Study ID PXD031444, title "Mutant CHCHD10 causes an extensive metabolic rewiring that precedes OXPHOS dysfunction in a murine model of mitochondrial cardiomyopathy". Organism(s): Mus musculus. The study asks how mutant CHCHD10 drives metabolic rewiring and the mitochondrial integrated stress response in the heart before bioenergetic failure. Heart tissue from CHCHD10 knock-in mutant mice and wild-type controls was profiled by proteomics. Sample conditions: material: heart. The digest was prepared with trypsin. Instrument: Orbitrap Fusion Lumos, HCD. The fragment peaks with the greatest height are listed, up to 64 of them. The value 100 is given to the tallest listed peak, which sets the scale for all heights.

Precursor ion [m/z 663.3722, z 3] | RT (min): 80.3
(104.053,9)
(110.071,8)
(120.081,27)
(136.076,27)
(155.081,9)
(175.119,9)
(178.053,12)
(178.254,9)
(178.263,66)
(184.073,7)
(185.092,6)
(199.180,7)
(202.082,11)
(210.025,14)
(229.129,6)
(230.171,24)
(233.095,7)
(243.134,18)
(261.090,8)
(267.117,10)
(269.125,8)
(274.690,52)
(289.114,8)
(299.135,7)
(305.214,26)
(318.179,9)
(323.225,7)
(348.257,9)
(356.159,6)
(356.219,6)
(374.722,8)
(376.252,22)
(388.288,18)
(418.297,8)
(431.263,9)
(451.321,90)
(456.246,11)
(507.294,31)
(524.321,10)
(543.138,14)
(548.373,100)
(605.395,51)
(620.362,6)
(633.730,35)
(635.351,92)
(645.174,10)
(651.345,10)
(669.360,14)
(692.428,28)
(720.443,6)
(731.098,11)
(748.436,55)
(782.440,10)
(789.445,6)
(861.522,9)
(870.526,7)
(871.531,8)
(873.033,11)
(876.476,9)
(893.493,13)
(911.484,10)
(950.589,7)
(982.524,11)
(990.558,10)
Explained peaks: 451.321: y1, 548.373: y2, 274.690: y2(2+), 605.395: y3, 692.428: y4, 893.493: y6, 155.081: b2, 269.125: b4, 356.159: b5, 669.360: b8, 782.440: b9, 911.484: b10, 982.524: b11, 789.445: y5-NH3, 876.476: y6-NH3, 651.345: b8-H2O, 184.073: int GGS-H2O, 202.082: int GGS, 289.114: int SNS, 299.135: int PGGS, 356.219: int LIE, 305.214: cleaved tag
Possible sequences:
1. GPGGSSLLIEALSNSGPK[TMTpro] (99%)
Elemental formula: C80[13C]7H147N21[15N]2O29; Calculated monoisotopic mass: 1987.0911 Da; Matched intensity: 42%; Backbone bonds with an ion: 12 of 17; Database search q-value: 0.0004; Protein: Translational activator of cytochrome c oxidase 1 (Taco1, Q8K0Z7); Organism: Mus musculus; Precursor neutral mass: 1987.095 Da